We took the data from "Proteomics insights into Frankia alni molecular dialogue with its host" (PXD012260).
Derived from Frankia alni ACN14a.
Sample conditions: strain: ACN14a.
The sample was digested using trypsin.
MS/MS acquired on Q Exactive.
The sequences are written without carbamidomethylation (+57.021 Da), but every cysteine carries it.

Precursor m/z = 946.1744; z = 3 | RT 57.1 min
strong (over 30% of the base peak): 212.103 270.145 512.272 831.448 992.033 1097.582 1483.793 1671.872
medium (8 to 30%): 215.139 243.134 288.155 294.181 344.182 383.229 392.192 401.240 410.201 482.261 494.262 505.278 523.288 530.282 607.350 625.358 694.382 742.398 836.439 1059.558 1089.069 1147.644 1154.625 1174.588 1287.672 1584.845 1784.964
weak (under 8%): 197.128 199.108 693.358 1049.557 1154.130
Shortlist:
1. SVTIELPNPTLSTPVLDLDHSYVVAR [99%]
Modifications: none; Formula: C127H206N32O41; Calculated monoisotopic mass: 2835.5018 Da; Bonds covered: 15 of 25; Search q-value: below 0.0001; Protein: Secreted protein (FRAAL1879, Q0RPK2); Residues: 137-162; Organism: Frankia alni
Interpreted peaks: y5 607.350, y6 +S 694.382, y7 +H 831.448, y9 +LD 1059.558, y10 +D 1174.588, y11 +L 1287.672, y13 +PV 1483.793, y13²⁺ 742.398, y14 +T 1584.845, y15 +S 1671.872, y15²⁺ 836.439, y16 +L 1784.964, y18²⁺ +PT 992.033, y20²⁺ +PN 1097.582, y21²⁺ +L 1154.130, b3 +SVT 288.155, b4 +I 401.240, b5 +E 530.282, y20-NH3²⁺ 1089.069, b3-H2O 270.145, b4-H2O 383.229, b5-H2O 512.272, b6-H2O 625.358, b11-H2O 1147.644, internal-PV 197.128, internal-PT 199.108, internal-PN 212.103, internal-TI 215.139, internal-IE 243.134, internal-TIE 344.182, internal-PNPT 410.201, internal-PNPTL 523.288, y21²⁺+i 1154.625